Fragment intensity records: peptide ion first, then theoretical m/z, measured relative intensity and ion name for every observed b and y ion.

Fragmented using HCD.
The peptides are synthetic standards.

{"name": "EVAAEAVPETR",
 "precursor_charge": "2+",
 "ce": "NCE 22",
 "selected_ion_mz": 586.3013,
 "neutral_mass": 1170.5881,
 "masses": [229.118,276.167,300.155,371.193,401.209,436.727,472.246,500.235,502.262,571.272,601.330,670.341,672.367,801.410,872.447,943.484],
 "heights": [0.230,0.040,0.160,0.120,0.020,0.020,0.080,0.110,1.000,0.150,0.230,0.130,0.330,0.210,0.120,0.190],
 "ion": ["b_2","y_2","b_3","b_4","y_7^2","y_8^2","y_9^2","b_5","y_4","b_6","y_5","b_7","y_6","y_7","y_8","y_9"]}

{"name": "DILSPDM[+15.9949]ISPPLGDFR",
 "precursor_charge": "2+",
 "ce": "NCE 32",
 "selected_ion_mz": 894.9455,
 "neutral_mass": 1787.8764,
 "masses": [175.119,229.118,322.187,342.202,429.234,437.214,494.236,607.320,680.832,704.373,724.348,788.349,801.425,888.457,901.434,988.466,1001.541,1148.577,1263.604,1360.657,1447.689,1560.773],
 "heights": [0.050,0.440,0.510,0.210,0.090,0.020,0.080,0.020,0.230,0.110,0.100,0.030,1.000,0.700,0.020,0.020,0.170,0.050,0.050,0.200,0.060,0.010],
 "ion": ["y_1","b_2","y_2","b_3","b_4","y_3","y_4","y_5","y_12^2","y_6","y_13^2","b_7","y_7","y_8","b_8","b_9","y_9","y_10","y_11","y_12","y_13","y_14"]}

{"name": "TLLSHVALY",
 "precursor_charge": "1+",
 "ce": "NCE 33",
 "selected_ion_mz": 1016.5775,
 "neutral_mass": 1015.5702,
 "masses": [182.081,215.139,295.165,328.223,415.255,552.314,602.330,651.382,689.362,722.420,802.446,835.504],
 "heights": [0.010,0.140,0.030,0.060,0.060,0.900,0.150,1.000,0.080,0.910,0.020,0.310],
 "ion": ["y_1","b_2","y_2","b_3","b_4","b_5","y_5","b_6","y_6","b_7","y_7","b_8"]}

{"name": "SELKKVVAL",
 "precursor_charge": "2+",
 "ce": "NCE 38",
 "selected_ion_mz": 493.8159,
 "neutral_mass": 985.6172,
 "masses": [132.102,203.139,217.082,330.166,385.779,392.750,458.261,529.371,586.356,657.466,685.424,770.550,784.493,855.530],
 "heights": [1.000,0.710,0.960,0.150,0.120,0.070,0.050,0.150,0.270,0.230,0.430,0.110,0.210,0.060],
 "ion": ["y_1","y_2","b_2","b_3","y_7^2","b_7^2","b_4","y_5","b_5","y_6","b_6","y_7","b_7","b_8"]}

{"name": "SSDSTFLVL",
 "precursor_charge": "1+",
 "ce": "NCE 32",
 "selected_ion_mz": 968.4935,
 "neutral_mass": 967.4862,
 "masses": [175.071,231.170,290.098,377.130,478.178,625.246,738.330],
 "heights": [0.159,0.409,0.909,0.455,0.477,1.000,0.727],
 "ion": ["b_2","y_2","b_3","b_4","b_5","b_6","b_7"]}

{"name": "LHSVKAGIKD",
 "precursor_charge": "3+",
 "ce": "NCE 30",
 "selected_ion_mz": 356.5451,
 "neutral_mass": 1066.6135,
 "masses": [134.045,251.150,252.145,262.140,316.192,318.695,338.182,347.206,365.727,375.224,409.243,432.245,437.251,477.772,503.282,631.377,693.404,730.446,817.478],
 "heights": [0.290,1.000,0.140,0.810,0.160,0.040,0.350,0.050,0.040,0.100,0.220,0.430,0.030,0.360,0.480,0.240,0.170,0.070,0.140],
 "ion": ["y_1","b_2","y_5^2","y_2","y_6^2","b_6^2","b_3","b_7^2","y_7^2","y_3","y_8^2","y_4","b_4","y_9^2","y_5","y_6","b_7","y_7","y_8"]}

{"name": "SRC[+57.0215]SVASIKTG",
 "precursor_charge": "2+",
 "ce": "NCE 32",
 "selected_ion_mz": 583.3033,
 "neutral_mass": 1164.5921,
 "masses": [177.087,305.182,545.787,590.271,661.309,748.341,861.425,989.520],
 "heights": [0.130,0.240,0.320,0.050,0.090,0.420,1.000,0.190],
 "ion": ["y_2","y_3","b_10^2","b_5","b_6","b_7","b_8","b_9"]}